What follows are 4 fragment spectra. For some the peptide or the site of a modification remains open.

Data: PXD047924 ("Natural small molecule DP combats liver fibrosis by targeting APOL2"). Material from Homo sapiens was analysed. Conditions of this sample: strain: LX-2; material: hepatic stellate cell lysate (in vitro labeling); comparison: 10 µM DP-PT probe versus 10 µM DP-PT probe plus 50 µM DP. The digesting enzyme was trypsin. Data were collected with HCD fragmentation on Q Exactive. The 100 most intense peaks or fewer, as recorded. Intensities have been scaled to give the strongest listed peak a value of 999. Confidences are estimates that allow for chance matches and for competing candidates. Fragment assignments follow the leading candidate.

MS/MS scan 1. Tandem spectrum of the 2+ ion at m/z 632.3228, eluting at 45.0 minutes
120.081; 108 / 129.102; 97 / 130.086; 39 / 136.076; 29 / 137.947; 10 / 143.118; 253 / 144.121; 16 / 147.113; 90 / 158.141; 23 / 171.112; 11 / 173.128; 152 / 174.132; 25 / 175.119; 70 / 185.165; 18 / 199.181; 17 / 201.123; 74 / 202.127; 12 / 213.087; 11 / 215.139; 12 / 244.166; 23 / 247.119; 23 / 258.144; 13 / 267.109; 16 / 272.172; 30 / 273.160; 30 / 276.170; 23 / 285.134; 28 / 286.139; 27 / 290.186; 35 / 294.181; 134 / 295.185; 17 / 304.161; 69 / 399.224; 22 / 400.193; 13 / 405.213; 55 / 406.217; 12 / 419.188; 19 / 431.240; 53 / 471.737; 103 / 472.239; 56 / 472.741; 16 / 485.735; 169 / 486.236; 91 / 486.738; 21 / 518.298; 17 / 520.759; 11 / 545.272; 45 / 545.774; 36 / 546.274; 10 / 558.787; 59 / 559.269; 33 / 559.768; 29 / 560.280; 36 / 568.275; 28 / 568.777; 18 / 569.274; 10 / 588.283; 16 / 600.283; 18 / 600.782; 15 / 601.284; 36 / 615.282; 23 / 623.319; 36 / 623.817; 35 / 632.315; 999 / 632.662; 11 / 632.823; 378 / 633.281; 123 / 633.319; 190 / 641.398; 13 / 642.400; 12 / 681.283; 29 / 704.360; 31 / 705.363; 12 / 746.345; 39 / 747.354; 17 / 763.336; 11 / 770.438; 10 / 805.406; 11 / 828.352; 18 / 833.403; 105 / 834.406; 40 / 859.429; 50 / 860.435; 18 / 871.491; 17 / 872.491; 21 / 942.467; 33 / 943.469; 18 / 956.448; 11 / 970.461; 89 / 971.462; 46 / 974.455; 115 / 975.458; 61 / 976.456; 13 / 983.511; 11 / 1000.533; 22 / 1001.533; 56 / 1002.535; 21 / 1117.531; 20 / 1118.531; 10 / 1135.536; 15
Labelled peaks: int(LG-CO) at 143.118 | b8^2+ at 485.735 | y2 at 294.181 | y8 at 974.455 | imm F at 120.081 | b7 at 833.403 | y1-H2O at 129.102 | b8^2+ M+1 at 486.236 | y1 at 147.113 | b8 at 970.461 | y8 M+1 at 975.458 | y9^2+ at 558.787 | b3 at 405.213 | y3 at 431.240 | y7 at 859.429 | b8 M+1 at 971.462 | b7 M+1 at 834.406 | y1-NH3 at 130.086 | y6 at 746.345 | parent-H2O^2+ at 623.319 | y4 at 560.280 | parent-H2O^2+ M+1 at 623.817 | b2 at 290.186 | a8 at 942.467 | b9^2+ at 559.269 | b6 at 704.360 | b2-H2O at 272.172 | b2-NH3 at 273.160 | b9^2+ M+1 at 559.768 | int(HF) at 285.134 | int(DLG) at 286.139 | y2-H2O at 276.170 | b8^2+ M+2 at 486.738 | b9 at 1117.531 | y7 M+1 at 860.435 | a8 M+1 at 943.469 | y6 M+1 at 747.354 | b4 at 518.298 | y2 M+1 at 295.185 | int(LG-CO) M+1 at 144.121 | int(EH) at 267.109 | y8 M+2 at 976.456 | int(K[+14.0157]D) at 258.144 | b3 M+1 at 406.217 | b6 M+1 at 705.363 | a7 at 805.406 | int(LG) at 171.112 | y8-H2O at 956.448 | b9 M+1 at 1118.531
Possible peptides: {"FK[+14.0157]DLGEEHFK": "90%"}
Precursor mass error: +1.2 ppm
Protein's organism: Bos taurus

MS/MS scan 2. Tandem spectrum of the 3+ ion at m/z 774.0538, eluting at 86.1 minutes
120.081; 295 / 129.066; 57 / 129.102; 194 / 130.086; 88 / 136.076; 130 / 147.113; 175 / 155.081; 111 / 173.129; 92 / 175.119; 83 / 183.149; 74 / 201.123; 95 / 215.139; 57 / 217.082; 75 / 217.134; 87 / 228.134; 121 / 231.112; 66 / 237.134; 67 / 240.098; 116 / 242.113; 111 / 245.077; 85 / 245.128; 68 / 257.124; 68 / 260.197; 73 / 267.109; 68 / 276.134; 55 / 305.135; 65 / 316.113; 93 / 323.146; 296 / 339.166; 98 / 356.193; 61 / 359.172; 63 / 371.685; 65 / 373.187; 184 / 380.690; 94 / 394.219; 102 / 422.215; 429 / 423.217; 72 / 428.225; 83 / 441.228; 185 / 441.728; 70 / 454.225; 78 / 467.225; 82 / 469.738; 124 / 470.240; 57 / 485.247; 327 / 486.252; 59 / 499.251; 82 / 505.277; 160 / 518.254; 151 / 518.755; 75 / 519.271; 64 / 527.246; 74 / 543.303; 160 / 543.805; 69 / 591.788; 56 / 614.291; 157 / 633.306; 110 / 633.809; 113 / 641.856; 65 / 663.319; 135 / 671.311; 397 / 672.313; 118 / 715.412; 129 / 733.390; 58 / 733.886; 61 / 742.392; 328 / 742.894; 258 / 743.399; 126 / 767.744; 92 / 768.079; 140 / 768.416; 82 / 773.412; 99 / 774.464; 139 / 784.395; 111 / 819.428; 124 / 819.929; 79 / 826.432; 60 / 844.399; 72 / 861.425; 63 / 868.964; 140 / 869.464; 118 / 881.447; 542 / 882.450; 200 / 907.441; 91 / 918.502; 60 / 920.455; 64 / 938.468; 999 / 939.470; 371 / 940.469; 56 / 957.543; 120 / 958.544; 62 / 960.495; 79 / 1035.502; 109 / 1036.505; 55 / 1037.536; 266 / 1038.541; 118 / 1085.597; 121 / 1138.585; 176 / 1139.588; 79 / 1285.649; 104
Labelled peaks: y10 at 938.468 | y9 at 881.447 | b4 at 422.215 | y7 at 671.311 | y10 M+1 at 939.470 | y5 at 485.247 | b3 at 323.146 | imm F at 120.081 | y11 at 1037.536 | y9 M+1 at 882.450 | y1-H2O at 129.102 | y9^2+ at 441.228 | int(PFQ) at 373.187 | y12 at 1138.585 | y1 at 147.113 | y6 at 614.291 | b10^2+ at 518.254 | b7 at 663.319 | y10^2+ at 469.738 | y7 M+1 at 672.313 | y11 M+1 at 1038.541 | b12-H2O^2+ M+1 at 633.809 | int(PG) at 155.081 | y8 at 784.395 | int(PGS) at 242.113 | b12-H2O^2+ at 633.306 | b10 at 1035.502 | y13 at 1285.649 | a4 at 394.219 | int(PGSP) at 339.166 | int(TV) at 201.123 | b8^2+ at 380.690 | int(TV-CO) at 173.129 | b9 at 907.441 | y1-NH3 at 130.086 | int(PF-CO) at 217.134 | y4 at 428.225 | y12 M+1 at 1139.588 | b9^2+ at 454.225 | b10^2+ M+1 at 518.755 | b4 M+1 at 423.217 | y9^2+ M+1 at 441.728 | int(PF) at 245.128 | int(HV) at 237.134 | b8-H2O^2+ at 371.685 | b3-H2O at 305.135 | y10-H2O at 920.455 | b5 at 519.271 | y5 M+1 at 486.252 | y10^2+ M+1 at 470.240 | int(GA) at 129.066 | b11^2+ at 591.788 | y10 M+2 at 940.469 | b10 M+1 at 1036.505 | int(FQ) at 276.134
Possible peptides: {"GQHVPGSPFQFTVGPLGEGGAH[+15.9949]K": "70%"}

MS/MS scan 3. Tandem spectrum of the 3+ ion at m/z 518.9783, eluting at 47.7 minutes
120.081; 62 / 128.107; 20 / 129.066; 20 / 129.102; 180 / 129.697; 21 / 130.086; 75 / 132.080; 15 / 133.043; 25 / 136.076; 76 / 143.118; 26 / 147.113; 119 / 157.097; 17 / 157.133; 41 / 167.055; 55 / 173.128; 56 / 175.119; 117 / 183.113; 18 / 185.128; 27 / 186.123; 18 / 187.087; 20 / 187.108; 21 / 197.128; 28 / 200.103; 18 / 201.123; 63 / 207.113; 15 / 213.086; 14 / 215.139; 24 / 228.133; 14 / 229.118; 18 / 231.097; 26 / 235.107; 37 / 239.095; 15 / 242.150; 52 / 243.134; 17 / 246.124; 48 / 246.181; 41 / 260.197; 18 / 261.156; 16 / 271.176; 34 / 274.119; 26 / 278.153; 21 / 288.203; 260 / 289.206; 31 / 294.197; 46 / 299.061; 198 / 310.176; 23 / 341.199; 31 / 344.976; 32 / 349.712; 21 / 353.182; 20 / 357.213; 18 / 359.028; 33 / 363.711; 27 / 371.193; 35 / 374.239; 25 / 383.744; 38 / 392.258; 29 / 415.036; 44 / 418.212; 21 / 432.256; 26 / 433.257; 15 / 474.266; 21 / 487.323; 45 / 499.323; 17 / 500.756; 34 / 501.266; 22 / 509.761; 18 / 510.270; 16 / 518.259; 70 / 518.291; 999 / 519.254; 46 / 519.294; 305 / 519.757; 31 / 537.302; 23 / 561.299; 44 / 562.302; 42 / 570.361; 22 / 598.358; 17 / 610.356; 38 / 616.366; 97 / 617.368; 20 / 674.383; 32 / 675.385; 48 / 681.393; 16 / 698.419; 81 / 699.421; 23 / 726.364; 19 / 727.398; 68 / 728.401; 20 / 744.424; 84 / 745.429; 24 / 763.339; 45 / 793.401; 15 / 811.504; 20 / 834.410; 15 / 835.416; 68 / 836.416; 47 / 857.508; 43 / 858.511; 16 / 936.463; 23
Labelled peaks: y1-H2O at 129.102 | y1 at 147.113 | y5 at 616.366 | y6 at 744.424 | b6 at 698.419 | y1-NH3 at 130.086 | y6-NH3 at 727.398 | y4 at 487.323 | y7 at 857.508 | y2 at 246.181 | int(LQE) at 371.193 | b6-NH3^2+ at 341.199 | y6-H2O^2+ at 363.711 | y3 at 374.239 | y6 M+1 at 745.429 | b6 M+1 at 699.421 | b5 at 570.361 | b6^2+ at 349.712 | int(LQE-H2O) at 353.182 | b7 at 811.504 | y5 M+1 at 617.368 | y6-NH3 M+1 at 728.401 | y3-NH3 at 357.213 | y5-H2O at 598.358 | b4 at 499.323 | y7 M+1 at 858.511 | b6-NH3 at 681.393
Possible peptides: {"K[+14.0157]KVEAQLQELQVK": "55%", "KK[+14.0157]VEAQLQELQVK": "30%"}
The site of the modification is ambiguous.
Protein's organism: Homo sapiens

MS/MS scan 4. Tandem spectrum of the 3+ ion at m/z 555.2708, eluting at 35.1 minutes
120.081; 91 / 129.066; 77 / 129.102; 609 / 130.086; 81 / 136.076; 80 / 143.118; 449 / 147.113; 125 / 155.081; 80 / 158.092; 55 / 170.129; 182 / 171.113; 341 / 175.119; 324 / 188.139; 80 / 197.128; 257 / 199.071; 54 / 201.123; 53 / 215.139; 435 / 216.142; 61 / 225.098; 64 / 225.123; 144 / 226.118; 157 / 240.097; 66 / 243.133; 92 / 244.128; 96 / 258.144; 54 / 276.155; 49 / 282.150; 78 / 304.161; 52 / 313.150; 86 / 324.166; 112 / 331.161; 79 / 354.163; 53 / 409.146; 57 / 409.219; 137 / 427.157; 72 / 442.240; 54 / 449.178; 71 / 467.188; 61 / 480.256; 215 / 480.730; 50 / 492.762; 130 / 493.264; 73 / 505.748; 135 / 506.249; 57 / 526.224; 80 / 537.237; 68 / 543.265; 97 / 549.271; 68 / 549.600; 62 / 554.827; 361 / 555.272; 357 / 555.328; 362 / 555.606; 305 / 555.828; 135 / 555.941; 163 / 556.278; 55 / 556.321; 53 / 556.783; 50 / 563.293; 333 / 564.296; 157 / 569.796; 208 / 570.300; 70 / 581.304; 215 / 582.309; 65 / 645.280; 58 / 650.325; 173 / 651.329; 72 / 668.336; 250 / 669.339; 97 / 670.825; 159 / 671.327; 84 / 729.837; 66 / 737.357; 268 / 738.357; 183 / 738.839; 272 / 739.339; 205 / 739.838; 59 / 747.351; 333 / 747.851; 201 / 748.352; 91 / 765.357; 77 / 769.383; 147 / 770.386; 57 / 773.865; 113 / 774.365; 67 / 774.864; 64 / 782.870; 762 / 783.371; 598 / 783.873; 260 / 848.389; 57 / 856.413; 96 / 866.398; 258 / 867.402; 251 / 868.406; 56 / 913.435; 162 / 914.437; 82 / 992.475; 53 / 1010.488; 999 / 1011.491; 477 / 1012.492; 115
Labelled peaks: y10 at 1010.488 | y15^2+ at 782.870 | y15^2+ M+1 at 783.371 | y10 M+1 at 1011.491 | a2 at 143.118 | parent^3+ at 555.272 | b2 at 171.113 | y5-H2O at 563.293 | y14^2+ at 747.351 | y1 at 175.119 | parent^3+ M+1 at 555.606 | y14-NH3^2+ at 738.839 | y15^2+ M+2 at 783.873 | y6 at 668.336 | y4 at 480.256 | y5 at 581.304 | y11^2+ at 569.796 | y14-NH3^2+ M+1 at 739.339 | y14^2+ M+1 at 747.851 | y6-H2O at 650.325 | parent^3+ M+2 at 555.941 | y9 at 913.435 | y13^2+ at 670.825 | y5-H2O M+1 at 564.296 | y7 at 769.383 | y3 at 409.219 | y10^2+ at 505.748 | y10 M+2 at 1012.492 | y15-H2O^2+ at 773.865 | b3 at 324.166 | y6 M+1 at 669.339 | int(DK) at 244.128 | y8 at 856.413 | imm F at 120.081 | y14^2+ M+2 at 748.352 | int(SDK-H2O) at 313.150 | y13^2+ M+1 at 671.327 | y9 M+1 at 914.437 | int(PG) at 155.081 | b5 at 526.224 | int(SDK) at 331.161 | y5-H2O^2+ at 282.150 | int(AH[+15.9949]SD) at 427.157 | y6-H2O M+1 at 651.329 | y11^2+ M+1 at 570.300 | parent-H2O^3+ at 549.271 | y15-H2O^2+ M+1 at 774.365 | y5 M+1 at 582.309 | int(AH[+15.9949]) at 225.098 | y15-H2O^2+ M+2 at 774.864 | parent-H2O^3+ M+1 at 549.600 | y14-NH3^2+ M+2 at 739.838 | y7 M+1 at 770.386 | y10^2+ M+1 at 506.249 | y1-NH3 at 158.092 | parent^3+ M+3 at 556.278 | y10-H2O at 992.475
Possible peptides: {"VAH[+15.9949]SDKPGSTSTASFR": "90%"}
Precursor mass error: -3.4 ppm
Protein's organism: Homo sapiens